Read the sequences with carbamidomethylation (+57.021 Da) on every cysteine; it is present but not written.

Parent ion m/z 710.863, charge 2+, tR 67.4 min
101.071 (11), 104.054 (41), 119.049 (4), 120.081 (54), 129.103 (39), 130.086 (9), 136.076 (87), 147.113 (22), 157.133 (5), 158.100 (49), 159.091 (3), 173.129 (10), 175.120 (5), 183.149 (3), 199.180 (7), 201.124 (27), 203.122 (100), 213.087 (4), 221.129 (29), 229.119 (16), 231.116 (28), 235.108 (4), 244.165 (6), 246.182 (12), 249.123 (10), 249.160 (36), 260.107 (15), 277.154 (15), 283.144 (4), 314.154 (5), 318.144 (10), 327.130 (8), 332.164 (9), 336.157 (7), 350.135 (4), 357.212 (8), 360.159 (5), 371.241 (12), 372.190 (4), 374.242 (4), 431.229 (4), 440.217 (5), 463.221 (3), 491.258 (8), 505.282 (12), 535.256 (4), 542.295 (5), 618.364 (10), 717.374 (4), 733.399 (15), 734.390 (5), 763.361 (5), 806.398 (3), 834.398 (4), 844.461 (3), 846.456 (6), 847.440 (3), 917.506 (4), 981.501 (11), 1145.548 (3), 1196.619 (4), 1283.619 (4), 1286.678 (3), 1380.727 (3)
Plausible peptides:
- LYYPDNIFTFK, probability 90%
Modifications: none
Elemental formula: C71H97N13O18
Cleavages seen: 4 of 10
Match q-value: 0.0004
Protein match: TrkA N-terminal domain protein (FUT82_11410, A0A0B7GW98)
Observed mass: 1419.711 Da
Matched peaks:
y1	147.113
y4	542.295
y8	981.501
y8(2+)	491.258
b2	277.154
b3	440.217
y1-18	129.103
y1-17	130.086
a2	249.160
int(PDN)	327.130
F immonium	120.081
Y immonium	136.076
Looks chimeric with: MVTFSLAGKDYAIDIMQVK, 3+, precursor 710.71. Ions: b2 231.116, y2 246.182, b3 332.164, y3 374.242, y4 505.282, y5 618.364, y8 917.506

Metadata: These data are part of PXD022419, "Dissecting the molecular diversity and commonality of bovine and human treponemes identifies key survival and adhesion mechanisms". Experimental condition: material: cell pellet. Digestion: trypsin. Spectra from Q Exactive.